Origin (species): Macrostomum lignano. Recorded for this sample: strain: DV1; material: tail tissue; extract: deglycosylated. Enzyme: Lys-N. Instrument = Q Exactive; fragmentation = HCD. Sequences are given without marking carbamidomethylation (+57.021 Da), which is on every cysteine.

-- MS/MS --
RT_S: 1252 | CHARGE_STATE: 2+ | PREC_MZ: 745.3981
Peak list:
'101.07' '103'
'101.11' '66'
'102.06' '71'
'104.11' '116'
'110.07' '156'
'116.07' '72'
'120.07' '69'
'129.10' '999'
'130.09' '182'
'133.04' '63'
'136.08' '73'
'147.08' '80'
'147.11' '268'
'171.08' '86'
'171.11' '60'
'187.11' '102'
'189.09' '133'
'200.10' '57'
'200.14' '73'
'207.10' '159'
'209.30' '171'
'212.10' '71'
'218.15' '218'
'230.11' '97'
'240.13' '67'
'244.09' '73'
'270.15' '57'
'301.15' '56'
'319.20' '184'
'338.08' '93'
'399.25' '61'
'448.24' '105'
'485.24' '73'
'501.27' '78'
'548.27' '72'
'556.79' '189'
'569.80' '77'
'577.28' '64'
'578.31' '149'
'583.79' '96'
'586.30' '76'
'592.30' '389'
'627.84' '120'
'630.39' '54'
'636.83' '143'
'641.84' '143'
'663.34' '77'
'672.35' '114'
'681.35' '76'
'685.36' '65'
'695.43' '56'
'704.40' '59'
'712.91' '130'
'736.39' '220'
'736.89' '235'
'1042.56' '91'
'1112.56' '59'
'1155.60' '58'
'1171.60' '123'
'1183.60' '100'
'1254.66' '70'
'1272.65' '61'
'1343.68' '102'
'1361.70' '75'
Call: KAESDRIIEETAK (99%)
PTMs: none; Mass error: +2.2 ppm; Share of listed intensity explained: 47%; Neutral mass: 1488.782 Da; Order not shown by the fragments: E3-I8
Fragment assignments: a1 101.11, immonium E 102.06, y1-H2O 129.10, y1-NH3 130.09, y1 147.11, b2 200.14, y2 218.15, y3 319.20, y4 448.24, y5 577.28, b10 2+ 586.30, b11 2+ 636.83, b12-H2O 2+ 663.34, b12 2+ 672.35, y12 2+ 681.35, parent-H2O 2+ 736.39, parent-NH3 2+ 736.89, b9 1042.56, b10 1171.60, b11 1272.65, b12 1343.68, y12 1361.70